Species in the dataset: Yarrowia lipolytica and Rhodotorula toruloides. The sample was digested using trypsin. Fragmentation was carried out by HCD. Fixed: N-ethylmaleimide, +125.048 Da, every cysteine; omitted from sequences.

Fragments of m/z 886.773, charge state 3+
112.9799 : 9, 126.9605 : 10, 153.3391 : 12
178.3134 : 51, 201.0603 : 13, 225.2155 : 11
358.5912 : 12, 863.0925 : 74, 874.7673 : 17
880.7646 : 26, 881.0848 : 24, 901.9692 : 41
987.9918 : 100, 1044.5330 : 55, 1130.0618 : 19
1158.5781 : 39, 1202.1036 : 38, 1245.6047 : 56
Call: APSSGGNLGDTSALSTASAPASSRPATAR
Estimated confidence: very likely, 90%
Lower-ranked matches: none
PTMs: none; Elemental formula: C107H180N36O43; Calculated monoisotopic mass: 2657.3005 Da; Share of listed intensity explained: 78%; Precursor neutral mass: 2657.297 Da; Order not fixed by the main ion series: G6-N7, G9-D10, T11-R29
Peak assignments:
112.9799 : 9 <unknown>, 126.9605 : 10 <unknown>, 153.3391 : 12 <unknown>
178.3134 : 51 <unknown>, 201.0603 : 13 <unknown>, 225.2155 : 11 <unknown>
358.5912 : 12 <unknown>, 863.0925 : 74 <y(28)(3+)>, 874.7673 : 17 <unknown>
880.7646 : 26 <prec-H2O(3+)>, 881.0848 : 24 <prec-NH3(3+)>, 901.9692 : 41 <y(19)(2+)>
987.9918 : 100 <y(21)(2+)>, 1044.5330 : 55 <y(22)(2+)>, 1130.0618 : 19 <y(24)(2+)>
1158.5781 : 39 <y(25)(2+)>, 1202.1036 : 38 <y(26)(2+)>, 1245.6047 : 56 <y(27)(2+)>